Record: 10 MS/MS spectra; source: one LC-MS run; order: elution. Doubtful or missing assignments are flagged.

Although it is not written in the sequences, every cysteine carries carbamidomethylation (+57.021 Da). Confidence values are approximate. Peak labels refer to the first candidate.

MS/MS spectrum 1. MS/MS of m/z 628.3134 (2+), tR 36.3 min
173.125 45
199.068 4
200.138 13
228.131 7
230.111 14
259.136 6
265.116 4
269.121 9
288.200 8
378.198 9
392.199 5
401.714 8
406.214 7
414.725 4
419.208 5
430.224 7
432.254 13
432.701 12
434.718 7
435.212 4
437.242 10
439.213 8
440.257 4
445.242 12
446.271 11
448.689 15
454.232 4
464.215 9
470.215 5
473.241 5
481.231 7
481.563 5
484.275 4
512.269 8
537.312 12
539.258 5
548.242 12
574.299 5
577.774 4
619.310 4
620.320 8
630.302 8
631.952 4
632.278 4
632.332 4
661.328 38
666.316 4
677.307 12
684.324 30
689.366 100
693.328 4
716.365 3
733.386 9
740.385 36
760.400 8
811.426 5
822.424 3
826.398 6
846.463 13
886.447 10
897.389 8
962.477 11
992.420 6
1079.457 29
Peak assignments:
432.254,y4
620.320,y6
962.477,y10
539.258,b6
693.328,b8
619.310,p-H2O^2
Sequence: VGHTSGPGMGISR (fairly high, 90%)
Molecular formula: C51H86N18O17S | Bonds covered: 5 of 12 | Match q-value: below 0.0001

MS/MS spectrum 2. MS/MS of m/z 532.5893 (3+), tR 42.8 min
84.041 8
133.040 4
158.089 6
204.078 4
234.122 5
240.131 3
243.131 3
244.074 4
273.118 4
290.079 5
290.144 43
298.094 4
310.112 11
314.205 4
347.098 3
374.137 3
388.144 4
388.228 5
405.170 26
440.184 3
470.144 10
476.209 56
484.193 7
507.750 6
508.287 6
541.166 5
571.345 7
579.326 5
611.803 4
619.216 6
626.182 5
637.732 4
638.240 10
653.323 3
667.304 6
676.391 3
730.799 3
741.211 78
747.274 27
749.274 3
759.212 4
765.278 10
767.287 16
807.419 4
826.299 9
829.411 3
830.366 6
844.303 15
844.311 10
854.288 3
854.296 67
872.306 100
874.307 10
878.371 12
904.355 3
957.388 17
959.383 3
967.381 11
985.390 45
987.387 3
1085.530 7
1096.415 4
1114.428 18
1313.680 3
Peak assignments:
508.287,y4
579.326,y5
904.355,b8
653.323,y11-NH3^2
667.304,b12-NH3^2
Sequence: GSEEEKDEIAYVAR (low, 60%)

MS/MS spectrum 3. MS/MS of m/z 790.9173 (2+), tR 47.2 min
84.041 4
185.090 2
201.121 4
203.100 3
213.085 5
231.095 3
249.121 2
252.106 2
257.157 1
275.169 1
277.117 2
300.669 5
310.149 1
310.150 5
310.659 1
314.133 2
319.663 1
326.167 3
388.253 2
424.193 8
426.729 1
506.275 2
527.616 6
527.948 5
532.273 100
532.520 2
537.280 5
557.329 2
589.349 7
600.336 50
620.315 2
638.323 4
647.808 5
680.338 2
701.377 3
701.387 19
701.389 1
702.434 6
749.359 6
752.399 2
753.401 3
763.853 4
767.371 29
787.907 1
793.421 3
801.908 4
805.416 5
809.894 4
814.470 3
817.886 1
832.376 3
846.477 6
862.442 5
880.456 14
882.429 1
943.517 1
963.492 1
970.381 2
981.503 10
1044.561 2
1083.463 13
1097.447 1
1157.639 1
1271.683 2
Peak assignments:
275.169,y2
388.253,y3
600.336,y5
701.387,y6
814.470,y7
943.517,y8
1044.561,y9
1157.639,y10
1271.683,y11
310.150,b3
424.193,b4
537.280,b5
638.323,b6
767.371,b7
880.456,b8
981.503,b9
620.315,b6-H2O
749.359,b7-H2O
862.442,b8-H2O
963.492,b9-H2O
314.133,internal-TPD
Sequence: TAHNITEITPDLQK (high, 99%)
Molecular formula: C68H113N19O24 | Bonds covered: 9 of 13 | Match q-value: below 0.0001

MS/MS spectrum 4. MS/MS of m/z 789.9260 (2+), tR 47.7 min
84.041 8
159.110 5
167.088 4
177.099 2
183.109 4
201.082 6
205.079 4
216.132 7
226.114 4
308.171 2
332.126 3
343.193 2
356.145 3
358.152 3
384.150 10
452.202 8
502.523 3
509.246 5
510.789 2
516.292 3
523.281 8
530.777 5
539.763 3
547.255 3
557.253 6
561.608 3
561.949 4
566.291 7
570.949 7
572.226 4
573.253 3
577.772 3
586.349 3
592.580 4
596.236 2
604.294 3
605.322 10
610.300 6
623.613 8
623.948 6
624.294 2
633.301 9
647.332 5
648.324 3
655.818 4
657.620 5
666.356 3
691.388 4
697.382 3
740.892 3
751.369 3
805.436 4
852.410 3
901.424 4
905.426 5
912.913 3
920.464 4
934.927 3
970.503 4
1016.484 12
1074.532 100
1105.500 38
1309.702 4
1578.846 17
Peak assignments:
666.356,y6
343.193,b4
970.503,b11
159.110,a2
216.132,a3
1578.846,p
Sequence: VSGVVESAAIGVPHEK (low, 60%)

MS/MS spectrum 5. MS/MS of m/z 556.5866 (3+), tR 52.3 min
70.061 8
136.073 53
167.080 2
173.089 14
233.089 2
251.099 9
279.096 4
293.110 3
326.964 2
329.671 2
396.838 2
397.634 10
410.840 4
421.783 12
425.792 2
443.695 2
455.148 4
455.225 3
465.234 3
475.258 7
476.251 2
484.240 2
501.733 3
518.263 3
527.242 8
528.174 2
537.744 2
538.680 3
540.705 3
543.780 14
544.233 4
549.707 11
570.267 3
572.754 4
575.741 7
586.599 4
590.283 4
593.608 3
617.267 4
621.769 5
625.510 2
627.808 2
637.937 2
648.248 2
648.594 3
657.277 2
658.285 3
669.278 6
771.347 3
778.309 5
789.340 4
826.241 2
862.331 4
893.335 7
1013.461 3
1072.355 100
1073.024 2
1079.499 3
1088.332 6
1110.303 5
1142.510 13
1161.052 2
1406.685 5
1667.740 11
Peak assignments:
669.278,y5
658.285,b5
443.695,b7^2
1667.740,p
136.073,Y immonium
Sequence: IEHYDIDLDYDEK (fairly high, 90%)
Molecular formula: C74H106N16O28 | Bonds covered: 3 of 12 | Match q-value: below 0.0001

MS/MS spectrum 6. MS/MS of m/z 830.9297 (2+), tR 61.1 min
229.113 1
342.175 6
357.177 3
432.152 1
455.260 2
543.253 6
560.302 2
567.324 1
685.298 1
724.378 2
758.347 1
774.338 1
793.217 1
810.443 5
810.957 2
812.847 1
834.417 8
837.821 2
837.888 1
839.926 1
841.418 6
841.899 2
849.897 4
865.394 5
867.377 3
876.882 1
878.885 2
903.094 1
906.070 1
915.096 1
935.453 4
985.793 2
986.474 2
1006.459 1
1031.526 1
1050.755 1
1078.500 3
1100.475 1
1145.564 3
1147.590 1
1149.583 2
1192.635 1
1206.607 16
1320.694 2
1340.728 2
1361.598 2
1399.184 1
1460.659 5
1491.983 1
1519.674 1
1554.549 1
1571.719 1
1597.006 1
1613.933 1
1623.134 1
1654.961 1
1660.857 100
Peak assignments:
935.453,y8
1149.583,y10
1206.607,y11
724.378,y13^2
342.175,b3
455.260,b4
810.443,b8-NH3
1660.857,p
Sequence: VNQIGTLTDTWDAVK (fairly high, 90%)
Molecular formula: C73H117N19O25 | Bonds covered: 5 of 14 | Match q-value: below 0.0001

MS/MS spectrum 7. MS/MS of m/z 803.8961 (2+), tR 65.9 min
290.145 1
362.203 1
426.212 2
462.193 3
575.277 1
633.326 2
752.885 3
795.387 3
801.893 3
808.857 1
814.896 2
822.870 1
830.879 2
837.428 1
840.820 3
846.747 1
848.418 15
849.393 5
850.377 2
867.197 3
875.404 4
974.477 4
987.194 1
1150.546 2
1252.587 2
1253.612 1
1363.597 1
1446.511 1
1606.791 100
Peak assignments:
290.145,y2
462.193,y4
575.277,y5
875.404,y7
974.477,y8
633.326,b5
1363.597,y11-NH3
795.387,p-NH3^2
1606.791,p
Sequence: LLENYVNWIGDDR (fairly high, 90%)
Molecular formula: C72H107N19O23 | Bonds covered: 5 of 12 | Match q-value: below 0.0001

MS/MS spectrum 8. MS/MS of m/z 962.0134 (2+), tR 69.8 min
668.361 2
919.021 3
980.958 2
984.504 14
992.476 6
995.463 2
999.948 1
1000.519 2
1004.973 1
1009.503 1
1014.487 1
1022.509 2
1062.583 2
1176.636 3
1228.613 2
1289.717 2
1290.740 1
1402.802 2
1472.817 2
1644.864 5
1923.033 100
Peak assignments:
1062.583,y10
1176.636,y11
1289.717,y12
1402.802,y13
1923.033,p
Sequence: SFGSAALLNPVLGYDTVAK (low, 60%)

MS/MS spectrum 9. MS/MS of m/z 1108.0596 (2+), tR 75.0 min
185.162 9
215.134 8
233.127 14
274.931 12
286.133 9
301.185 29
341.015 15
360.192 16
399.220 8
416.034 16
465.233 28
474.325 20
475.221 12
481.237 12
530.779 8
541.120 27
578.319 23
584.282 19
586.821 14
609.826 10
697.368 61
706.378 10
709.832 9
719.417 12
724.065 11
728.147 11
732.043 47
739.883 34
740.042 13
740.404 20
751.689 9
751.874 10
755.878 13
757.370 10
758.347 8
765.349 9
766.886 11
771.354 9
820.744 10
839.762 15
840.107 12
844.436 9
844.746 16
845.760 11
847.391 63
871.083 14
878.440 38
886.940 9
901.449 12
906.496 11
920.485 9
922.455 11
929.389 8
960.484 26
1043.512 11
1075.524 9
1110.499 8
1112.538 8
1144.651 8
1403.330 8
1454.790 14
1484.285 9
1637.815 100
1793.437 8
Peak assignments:
301.185,y3
706.378,y6
922.455,y8
1637.815,y15
465.233,b4
578.319,b5
Sequence: TTYVIPGDVLAYSEEYLPGK (fairly high, 90%)
Molecular formula: C103H155N21O33 | Bonds covered: 5 of 19 | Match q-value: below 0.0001

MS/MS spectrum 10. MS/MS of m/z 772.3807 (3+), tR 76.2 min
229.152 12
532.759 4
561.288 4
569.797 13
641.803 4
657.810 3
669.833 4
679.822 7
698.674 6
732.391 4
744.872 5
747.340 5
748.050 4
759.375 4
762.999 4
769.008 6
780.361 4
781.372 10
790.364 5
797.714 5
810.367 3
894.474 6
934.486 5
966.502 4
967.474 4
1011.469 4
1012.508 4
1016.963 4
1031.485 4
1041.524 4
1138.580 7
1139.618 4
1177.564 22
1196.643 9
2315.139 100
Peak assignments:
781.372,y6
894.474,y7
1041.524,y8
1138.580,y9
569.797,y9^2
1177.564,b10
561.288,y9-NH3^2
669.833,y11-H2O^2
759.375,b13-NH3^2
Sequence: FNDEPLKDAFPFIDQISYR (low, 60%)

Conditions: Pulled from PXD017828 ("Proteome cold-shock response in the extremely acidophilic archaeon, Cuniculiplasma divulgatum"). Sampled organism(s): Cuniculiplasma divulgatum. Enzymatic digestion was performed using trypsin.